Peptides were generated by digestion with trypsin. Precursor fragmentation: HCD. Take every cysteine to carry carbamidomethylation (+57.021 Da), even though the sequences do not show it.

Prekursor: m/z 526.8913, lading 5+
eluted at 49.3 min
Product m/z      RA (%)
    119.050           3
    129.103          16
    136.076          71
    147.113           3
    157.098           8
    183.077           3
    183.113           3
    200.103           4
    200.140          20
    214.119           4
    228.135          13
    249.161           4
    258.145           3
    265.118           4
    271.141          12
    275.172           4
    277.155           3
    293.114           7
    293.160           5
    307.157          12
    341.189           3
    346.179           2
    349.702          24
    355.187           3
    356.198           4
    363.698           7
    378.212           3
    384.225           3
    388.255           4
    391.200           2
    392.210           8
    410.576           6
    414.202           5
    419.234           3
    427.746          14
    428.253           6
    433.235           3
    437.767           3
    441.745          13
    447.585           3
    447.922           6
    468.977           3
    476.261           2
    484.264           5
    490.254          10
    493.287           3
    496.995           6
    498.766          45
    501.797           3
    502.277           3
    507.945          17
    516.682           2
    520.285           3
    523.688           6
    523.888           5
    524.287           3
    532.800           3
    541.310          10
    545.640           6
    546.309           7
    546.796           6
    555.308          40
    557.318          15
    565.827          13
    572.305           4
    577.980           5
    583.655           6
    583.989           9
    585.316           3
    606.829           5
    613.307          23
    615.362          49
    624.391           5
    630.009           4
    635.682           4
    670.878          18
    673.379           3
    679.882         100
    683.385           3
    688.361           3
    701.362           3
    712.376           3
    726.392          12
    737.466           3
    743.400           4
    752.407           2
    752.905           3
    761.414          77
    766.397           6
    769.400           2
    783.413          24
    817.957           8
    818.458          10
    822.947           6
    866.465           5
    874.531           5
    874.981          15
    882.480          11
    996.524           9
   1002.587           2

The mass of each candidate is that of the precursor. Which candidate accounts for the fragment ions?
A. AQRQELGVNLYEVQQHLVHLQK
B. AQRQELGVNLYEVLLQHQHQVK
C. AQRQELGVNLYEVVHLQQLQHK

Option A. b and y ions that find a matching peak: 35 for A, 28 for B and 28 for C.

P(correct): 99%
Assigned peaks:
y11++	679.88
y12++	761.41
imm. Y	136.08
y10++	615.36
b9++	498.77
b10++	555.31
b7	783.41
b5	613.31
internal-NL-CO	200.14
y11-H2O++	670.88
y12+++	507.95
y1-H2O	129.10
y9-NH3++	557.32
y14++	874.98
y9++	565.83
b8++	441.75
internal-NL	228.14
b6	726.39
b5++	307.16
internal-GVN	271.14
b8	882.48
y13++ M+1	818.46
b9-NH3++	490.25
b9	996.52
y14+++ M+1	583.99
y13++	817.96
b7++	392.21
internal-GV	157.10
b6++	363.70
internal-YE	293.11
y14+++	583.66
y13+++	545.64
y10+++	410.58
b10-NH3++	546.80
y14-NH3++	866.47
y7	874.53
b4	484.26
y5	624.39
y2	275.17
y3	388.26
b2	200.10
y16+++	635.68
internal-VN	214.12
internal-LY-CO	249.16
internal-YE-CO	265.12
b8-NH3++	433.24
b2-NH3	183.08
internal-LGVN	384.23
b6-NH3++	355.19
b12++	701.36
y8++	501.80
y6	737.47
a5	585.32
y1	147.11
y2-NH3	258.15
y8-NH3++	493.29
y7++	437.77
internal-LY	277.16
y12-NH3++	752.91
y17+++	673.38
y8	1002.59
internal-NLY	391.20
y12-H2O++	752.41